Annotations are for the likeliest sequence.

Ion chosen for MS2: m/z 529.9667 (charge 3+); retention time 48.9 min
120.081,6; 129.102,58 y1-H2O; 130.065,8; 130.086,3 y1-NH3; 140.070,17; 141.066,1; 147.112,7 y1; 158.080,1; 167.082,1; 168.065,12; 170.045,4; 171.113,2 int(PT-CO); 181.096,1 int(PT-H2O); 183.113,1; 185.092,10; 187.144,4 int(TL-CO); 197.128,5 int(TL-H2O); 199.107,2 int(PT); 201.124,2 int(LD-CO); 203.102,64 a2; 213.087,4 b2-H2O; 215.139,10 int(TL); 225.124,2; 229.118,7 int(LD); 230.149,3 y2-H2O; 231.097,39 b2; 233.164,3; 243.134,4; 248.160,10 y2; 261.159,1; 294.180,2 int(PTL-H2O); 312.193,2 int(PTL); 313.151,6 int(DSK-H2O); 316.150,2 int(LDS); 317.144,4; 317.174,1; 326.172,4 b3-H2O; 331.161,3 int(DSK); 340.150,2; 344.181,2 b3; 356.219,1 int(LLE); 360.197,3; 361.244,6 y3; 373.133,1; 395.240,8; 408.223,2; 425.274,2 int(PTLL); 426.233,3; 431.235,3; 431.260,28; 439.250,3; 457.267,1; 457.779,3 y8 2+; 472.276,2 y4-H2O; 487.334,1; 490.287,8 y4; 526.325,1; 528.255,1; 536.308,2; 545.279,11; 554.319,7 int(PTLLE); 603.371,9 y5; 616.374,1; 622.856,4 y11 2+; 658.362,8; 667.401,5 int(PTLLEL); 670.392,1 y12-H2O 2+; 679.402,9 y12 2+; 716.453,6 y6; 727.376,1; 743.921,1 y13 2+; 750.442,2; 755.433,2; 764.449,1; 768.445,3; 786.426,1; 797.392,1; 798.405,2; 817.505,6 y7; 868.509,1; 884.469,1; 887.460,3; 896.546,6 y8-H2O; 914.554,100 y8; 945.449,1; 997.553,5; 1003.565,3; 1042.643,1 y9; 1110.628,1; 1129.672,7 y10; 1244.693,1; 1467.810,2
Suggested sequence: TELDSKPTLLELTK
Confidence in the match: 99%
Not ruled out: none in contention
Chemical formula: C70H122N16O25 | Calculated monoisotopic mass: 1586.8767 Da | Precursor mass error: +1.0 ppm | Intensity explained: 70% | Bonds covered: 13 of 13 | Protein: Uncharacterized protein (SMACR_05001, A0A8S9A415) | Precursor neutral mass: 1586.878 Da | Order not fixed by the main ion series: none
Probably co-isolated: EITIMNTQINAGQR, 3+, precursor 530.28. Ions: b2 243.134 | y3 360.197 | y4 431.235 | b4 457.267 | y5 545.279 | y6 658.362 | y7 786.426

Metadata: The specimen is from Sordaria macrospora. The sample: strain: R19027 (wild type); genotype: wild type; genome: PRJNA391581; material: mycelium; time: 7 days; medium: BMM liquid medium; method: trypsin digestion, pH 8. Proteins were proteolysed with trypsin.